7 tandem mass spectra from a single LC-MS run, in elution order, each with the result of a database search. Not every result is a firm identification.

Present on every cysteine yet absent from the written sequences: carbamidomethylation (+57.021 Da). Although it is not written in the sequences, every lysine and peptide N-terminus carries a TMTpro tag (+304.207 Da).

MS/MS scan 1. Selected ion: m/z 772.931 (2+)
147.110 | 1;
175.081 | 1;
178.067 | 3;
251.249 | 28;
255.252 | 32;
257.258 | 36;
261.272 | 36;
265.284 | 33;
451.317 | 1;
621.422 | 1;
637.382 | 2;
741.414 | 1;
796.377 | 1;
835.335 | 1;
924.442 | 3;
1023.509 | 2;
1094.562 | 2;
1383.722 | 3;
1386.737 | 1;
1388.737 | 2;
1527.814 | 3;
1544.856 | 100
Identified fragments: y1 +K = 451.317 | y3 +VA = 621.422 | b4 = 796.377 | b5 +Q = 924.442 | b6 +V = 1023.509 | b7 +A = 1094.562 | precursor = 1544.856
Candidate: ETTCQVAK - 0.90
Bond coverage: 4 of 7; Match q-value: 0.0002; Neutral mass: 1543.847 Da

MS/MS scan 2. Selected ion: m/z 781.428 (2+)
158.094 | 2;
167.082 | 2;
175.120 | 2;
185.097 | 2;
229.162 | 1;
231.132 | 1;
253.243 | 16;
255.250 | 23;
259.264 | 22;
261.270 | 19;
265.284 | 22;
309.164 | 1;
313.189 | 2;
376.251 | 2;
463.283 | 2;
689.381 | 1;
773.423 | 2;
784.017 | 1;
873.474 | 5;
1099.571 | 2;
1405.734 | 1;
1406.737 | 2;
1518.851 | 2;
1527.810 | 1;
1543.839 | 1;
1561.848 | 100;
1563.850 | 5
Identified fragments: y1 +R = 175.120 | y10 = 1099.571 | b1 +A = 376.251 | b2 +S = 463.283 | b4 +PE = 689.381 | b6 +PS = 873.474 | y1-NH3 = 158.094 | precursor = 1561.848
Candidate: ASPEPSALTTQR - 0.90
Bond coverage: 5 of 11; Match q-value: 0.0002; Protein match: Membrane-associated phosphatidylinositol transfer protein 1 (Pitpnm1, G3I3Z0); Species: Cricetulus griseus; Neutral mass: 1560.841 Da

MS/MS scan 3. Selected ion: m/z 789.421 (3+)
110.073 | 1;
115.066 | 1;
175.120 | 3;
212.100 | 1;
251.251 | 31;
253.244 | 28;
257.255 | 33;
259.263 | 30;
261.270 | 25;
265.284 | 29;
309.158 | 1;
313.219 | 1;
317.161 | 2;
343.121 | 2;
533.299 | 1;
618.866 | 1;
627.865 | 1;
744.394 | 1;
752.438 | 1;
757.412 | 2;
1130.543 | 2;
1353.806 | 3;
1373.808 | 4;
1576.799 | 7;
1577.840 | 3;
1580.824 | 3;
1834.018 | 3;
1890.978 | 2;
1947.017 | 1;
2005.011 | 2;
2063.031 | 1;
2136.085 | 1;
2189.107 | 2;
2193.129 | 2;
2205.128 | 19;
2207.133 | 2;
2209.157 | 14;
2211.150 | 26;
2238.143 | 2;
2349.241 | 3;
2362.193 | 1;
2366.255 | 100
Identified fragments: y1 +R = 175.120 | y8++ = 618.866 | y15 = 1890.978 | y17 +GG = 2005.011 | b4 = 533.299 | b7 +PGG = 744.394 | b10 +EQE = 1130.543 | precursor = 2366.255
Candidate: GGGGPGGEQETQELASKR - 0.90
Bond coverage: 6 of 17; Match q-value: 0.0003; Neutral mass: 2365.241 Da

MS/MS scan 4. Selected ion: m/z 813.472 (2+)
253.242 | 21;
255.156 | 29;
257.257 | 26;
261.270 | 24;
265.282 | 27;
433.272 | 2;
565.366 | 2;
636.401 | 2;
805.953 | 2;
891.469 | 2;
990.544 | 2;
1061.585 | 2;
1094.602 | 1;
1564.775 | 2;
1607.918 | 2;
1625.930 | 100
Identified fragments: y2 +NK = 565.366 | y3 +A = 636.401 | y7 = 1094.602 | b1 +Q = 433.272 | b5 = 891.469 | b6 +V = 990.544 | b7 +A = 1061.585 | precursor = 1625.930
Candidate: QVTEEVANK - 0.90
Bond coverage: 5 of 8; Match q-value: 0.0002; Neutral mass: 1624.929 Da

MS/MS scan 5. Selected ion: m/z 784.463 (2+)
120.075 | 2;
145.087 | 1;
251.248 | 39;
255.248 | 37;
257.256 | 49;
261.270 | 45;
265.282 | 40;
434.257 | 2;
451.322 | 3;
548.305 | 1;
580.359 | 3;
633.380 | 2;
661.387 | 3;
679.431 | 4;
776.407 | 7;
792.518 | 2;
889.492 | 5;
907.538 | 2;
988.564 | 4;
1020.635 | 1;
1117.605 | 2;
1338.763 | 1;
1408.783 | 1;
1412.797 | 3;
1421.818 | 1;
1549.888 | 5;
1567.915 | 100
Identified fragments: y1 +K = 451.322 | y2 +E = 580.359 | y3 +V = 679.431 | y4 +L = 792.518 | y5 +D = 907.538 | y6 +L = 1020.635 | b1 +E = 434.257 | b2 +N = 548.305 | b3 +L = 661.387 | b4 +D = 776.407 | b5 +L = 889.492 | b6 +V = 988.564 | b7 +E = 1117.605 | a3 = 633.380 | precursor = 1567.915
Candidate: ENLDLVEK - 0.90
Bond coverage: 7 of 7; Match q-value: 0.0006; Neutral mass: 1566.911 Da

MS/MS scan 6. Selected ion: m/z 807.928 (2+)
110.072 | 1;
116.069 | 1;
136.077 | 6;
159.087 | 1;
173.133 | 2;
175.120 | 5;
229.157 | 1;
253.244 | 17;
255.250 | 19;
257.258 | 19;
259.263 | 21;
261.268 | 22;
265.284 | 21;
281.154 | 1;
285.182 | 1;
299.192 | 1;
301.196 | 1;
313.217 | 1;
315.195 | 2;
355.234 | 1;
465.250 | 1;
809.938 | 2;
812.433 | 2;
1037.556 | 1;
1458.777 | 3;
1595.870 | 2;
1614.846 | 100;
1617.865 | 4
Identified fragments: y1 +R = 175.120 | y5++ = 281.154 | b1 +C = 465.250 | b4 +LYA = 812.433 | precursor = 1614.846 | Y immonium = 136.077
Candidate: CLYALEEGTVR - 0.90
Bond coverage: 4 of 10; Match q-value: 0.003; Neutral mass: 1613.841 Da

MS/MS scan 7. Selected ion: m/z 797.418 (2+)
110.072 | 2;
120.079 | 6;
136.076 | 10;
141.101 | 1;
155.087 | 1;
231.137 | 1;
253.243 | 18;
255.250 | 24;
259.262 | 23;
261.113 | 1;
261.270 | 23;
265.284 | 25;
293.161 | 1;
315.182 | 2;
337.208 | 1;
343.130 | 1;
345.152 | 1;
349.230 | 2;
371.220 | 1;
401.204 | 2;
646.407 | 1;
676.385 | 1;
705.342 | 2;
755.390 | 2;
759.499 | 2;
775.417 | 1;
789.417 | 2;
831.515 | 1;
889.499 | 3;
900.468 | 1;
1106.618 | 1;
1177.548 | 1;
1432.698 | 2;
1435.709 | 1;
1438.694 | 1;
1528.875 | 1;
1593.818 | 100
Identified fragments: y5 = 705.342 | b3 +LEE = 676.385 | b5 +NV = 889.499 | precursor = 1593.818 | F immonium = 120.079 | Y immonium = 136.076
Candidate: LEENVYYFGR - 0.60; alternatively another sequence or form - 0.40
Neutral mass: 1592.821 Da

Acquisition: The sample was taken from Cricetulus griseus. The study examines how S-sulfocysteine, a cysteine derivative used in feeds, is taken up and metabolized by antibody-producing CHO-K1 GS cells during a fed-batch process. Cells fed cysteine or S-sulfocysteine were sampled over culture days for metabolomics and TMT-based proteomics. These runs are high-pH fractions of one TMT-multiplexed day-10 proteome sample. Sample conditions: run type: fraction series; strain: CHO-K1 GS; material: cells; extract: tryptic peptides, high pH reversed-phase fraction; fraction: fraction 2. Digestion enzyme: trypsin. The instrument was timsTOF Pro.